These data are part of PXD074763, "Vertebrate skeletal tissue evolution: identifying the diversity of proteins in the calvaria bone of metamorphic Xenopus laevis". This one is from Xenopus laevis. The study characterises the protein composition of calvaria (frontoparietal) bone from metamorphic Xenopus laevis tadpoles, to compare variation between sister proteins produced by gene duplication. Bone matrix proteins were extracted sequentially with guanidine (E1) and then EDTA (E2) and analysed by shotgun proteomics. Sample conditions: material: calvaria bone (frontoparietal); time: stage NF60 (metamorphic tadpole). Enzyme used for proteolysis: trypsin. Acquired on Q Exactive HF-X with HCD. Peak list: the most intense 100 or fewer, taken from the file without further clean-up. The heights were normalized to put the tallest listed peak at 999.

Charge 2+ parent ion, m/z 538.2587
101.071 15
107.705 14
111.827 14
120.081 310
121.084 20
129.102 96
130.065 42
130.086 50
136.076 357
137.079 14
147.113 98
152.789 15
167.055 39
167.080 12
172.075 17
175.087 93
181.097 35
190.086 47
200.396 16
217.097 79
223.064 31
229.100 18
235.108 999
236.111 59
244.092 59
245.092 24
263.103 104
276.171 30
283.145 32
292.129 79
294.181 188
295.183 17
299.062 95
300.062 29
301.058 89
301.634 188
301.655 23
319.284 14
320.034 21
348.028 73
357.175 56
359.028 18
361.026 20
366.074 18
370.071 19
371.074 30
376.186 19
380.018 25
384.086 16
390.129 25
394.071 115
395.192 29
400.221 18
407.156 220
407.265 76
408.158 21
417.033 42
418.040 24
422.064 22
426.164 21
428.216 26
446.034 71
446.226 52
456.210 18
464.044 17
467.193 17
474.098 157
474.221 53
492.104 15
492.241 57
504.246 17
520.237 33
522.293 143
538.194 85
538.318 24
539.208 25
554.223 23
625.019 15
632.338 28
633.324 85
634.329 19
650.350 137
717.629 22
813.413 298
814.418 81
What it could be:
1. DFYQDIFK (confidence 0.99)
Mods: none | Elemental formula: C52H70N10O15 | Calculated mass: 1074.5022 Da | Mass error: +0.6 ppm | Backbone bonds with an ion: 6 of 7 | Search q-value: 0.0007 | Precursor neutral mass: 1074.503 Da
Identified fragments:
| m/z | ion |
|---|---|
| 235.11 | a2 |
| 136.08 | Imm-Y |
| 120.08 | Imm-F |
| 813.41 | y6 |
| 407.16 | internal-YQD |
| 294.18 | y2 |
| 522.29 | y4 |
| 650.35 | y5 |
| 263.10 | b2 |
| 147.11 | y1 |
| 129.10 | y1-H2O |
| 633.32 | y5-NH3 |
| 814.42 | y6 isotope |
| 292.13 | internal-YQ |
| 407.27 | y3 |
| 236.11 | a2 isotope |
| 244.09 | internal-QD |
| 357.18 | internal-QDI |
| 130.09 | y1-NH3 |
| 520.24 | internal-YQDI |
| 276.17 | y2-H2O |
| 632.34 | y5-H2O |
| 245.09 | b2-H2O |
| 554.22 | b4 |
| 426.16 | b3 |
| 408.16 | internal-YQD isotope |
| 121.08 | Imm-F isotope |
| 634.33 | y5-NH3 isotope |
| 376.19 | internal-DIF |
| 504.25 | internal-QDIF |
| 295.18 | y2 isotope |
| 101.07 | Imm-Q |
| 137.08 | Imm-Y isotope |